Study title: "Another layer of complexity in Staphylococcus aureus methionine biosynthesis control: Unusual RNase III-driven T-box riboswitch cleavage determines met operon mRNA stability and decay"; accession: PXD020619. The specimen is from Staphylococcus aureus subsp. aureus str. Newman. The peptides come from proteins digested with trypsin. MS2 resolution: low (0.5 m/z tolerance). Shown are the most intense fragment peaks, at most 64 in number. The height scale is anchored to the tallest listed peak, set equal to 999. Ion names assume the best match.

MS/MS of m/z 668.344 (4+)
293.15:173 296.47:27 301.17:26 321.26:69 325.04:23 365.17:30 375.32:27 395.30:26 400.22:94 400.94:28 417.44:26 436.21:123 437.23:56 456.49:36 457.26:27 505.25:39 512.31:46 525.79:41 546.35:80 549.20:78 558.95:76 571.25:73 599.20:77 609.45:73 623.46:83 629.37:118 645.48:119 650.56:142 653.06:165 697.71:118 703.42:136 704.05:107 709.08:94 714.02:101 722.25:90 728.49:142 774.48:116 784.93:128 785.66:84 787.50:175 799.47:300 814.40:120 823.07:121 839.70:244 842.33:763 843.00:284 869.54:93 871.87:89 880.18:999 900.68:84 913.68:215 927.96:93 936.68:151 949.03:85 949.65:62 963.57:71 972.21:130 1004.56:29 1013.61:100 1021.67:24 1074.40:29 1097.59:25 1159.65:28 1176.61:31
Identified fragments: y3 +YVK(+8) 417.44, y4 +E 546.35, y5 +V 645.48, y6 +E 774.48, y10 1176.61, y12 2+ +IH 714.02, y13 2+ +F 787.50, y15 2+ +NA 880.18, y16 2+ +I 936.68, y17 2+ +A 972.21, y18 2+ +V 1021.67, b6 629.37, b7 +V 728.49, b8 +A 799.47, b11 +INA 1097.59, b17 2+ 913.68, b18 2+ +A 949.03, b19 2+ +E 1013.61, y10-NH3 1159.65, b5-H2O 512.31, b19-H2O 2+ 1004.56, y3-NH3 or b8 2+ 400.22, y14 2+ or y22 3+ 823.07
Match: FGVEPVVAINAFIHDTDAEVEYVK(+8)
Estimated probability: 99%
Close rivals: n/a
Chemical formula: C117[13C]6H184N26[15N]2O38
Share of listed intensity explained: 44%
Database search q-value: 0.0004
From protein: Formate--tetrahydrofolate ligase (fhs, A6QHR5)
Protein positions: 370-393
Taxon: Staphylococcus aureus
Observed mass: 2669.347 Da